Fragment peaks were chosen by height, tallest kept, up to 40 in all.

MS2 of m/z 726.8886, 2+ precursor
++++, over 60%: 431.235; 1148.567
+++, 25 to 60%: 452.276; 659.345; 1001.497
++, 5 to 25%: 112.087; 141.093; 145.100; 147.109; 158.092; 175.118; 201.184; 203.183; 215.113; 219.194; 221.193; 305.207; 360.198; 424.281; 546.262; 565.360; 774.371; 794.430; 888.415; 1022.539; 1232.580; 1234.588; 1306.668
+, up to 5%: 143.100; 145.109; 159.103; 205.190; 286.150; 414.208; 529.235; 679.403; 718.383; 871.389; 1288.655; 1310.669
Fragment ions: imm R-NH3 112.087; y1-NH3 158.092; y1 175.118; y2-NH3 215.113; y3-NH3 286.150; y4 360.198; y5-NH3 414.208; a1 424.281; y5 431.235; b1 452.276; y6-NH3 529.235; y6 546.262; b2 565.360; y7 659.345; b3 679.403; y8 774.371; b4 794.430; y9-NH3 871.389; y9 888.415; y10 1001.497; b6 1022.539
Peptide candidates:
1) (+304.21)-FINDLDAGAGR 99%
Mods: an iTRAQ 8-plex tag on the N-terminus; Chemical formula: C56[13C]7H101N18[15N]O20; Calculated mass: 1451.7675 Da; Error: -3.4 ppm; Backbone bonds with an ion: 8 of 10; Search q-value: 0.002; Measured neutral mass: 1451.763 Da; Residues whose order the peaks leave open: G8-G10

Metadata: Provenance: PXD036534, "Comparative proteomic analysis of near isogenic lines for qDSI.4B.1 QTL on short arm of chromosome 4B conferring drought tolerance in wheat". Origin (species): Triticum aestivum. Conditions of this sample: strain: near-isogenic line pair qDSI.4B.1-8; material: flag leaf; time: 7 days after anthesis; fraction: 8. Protease for the digest: trypsin. Analysis was carried out on Q Exactive HF.